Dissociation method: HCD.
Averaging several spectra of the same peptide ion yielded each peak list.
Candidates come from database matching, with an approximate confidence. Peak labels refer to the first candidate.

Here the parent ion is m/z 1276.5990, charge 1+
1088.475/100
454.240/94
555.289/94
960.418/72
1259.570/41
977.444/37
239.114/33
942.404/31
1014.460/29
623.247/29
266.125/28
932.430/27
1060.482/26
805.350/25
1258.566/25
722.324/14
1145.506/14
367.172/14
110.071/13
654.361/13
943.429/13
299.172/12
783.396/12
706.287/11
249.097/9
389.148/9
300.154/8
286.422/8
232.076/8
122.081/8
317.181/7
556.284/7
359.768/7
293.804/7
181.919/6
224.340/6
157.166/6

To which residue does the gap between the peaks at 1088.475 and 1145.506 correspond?
Delta = 57.031; match: glycine (G) (residue mass 57.021).

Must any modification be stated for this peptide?
Yes. Modification(s): carbamidomethylation on C4.

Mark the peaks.
317.181,y3
454.240,y4
555.289,y5
654.361,y6
783.396,y7
943.429,y8
1014.460,y9
623.247,b5
722.324,b6
960.418,b8
1088.475,b9
1145.506,b10
299.172,y3-H2O
805.350,b7-H2O
942.404,b8-H2O
932.430,a8
1060.482,a9
1258.566,parent-H2O
1259.570,parent-NH3
232.076,internal-AC[Carbamidomethyl]
239.114,internal-TH
266.125,internal-HQ
367.172,internal-THQ
389.148,internal-C[Carbamidomethyl]EV
110.071,Imm-H
556.284,y5+i

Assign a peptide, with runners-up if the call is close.
VYAC[Carbamidomethyl]EVTHQGL
Confidence in the match: firm

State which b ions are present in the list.
b5, b6, b8, b9 and b10.

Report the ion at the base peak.
The peak at m/z 1088.475 is b9: the first 9 residues (VYACEVTHQ), charge 1+.

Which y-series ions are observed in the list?
y3, y4, y5, y6, y7, y8 and y9.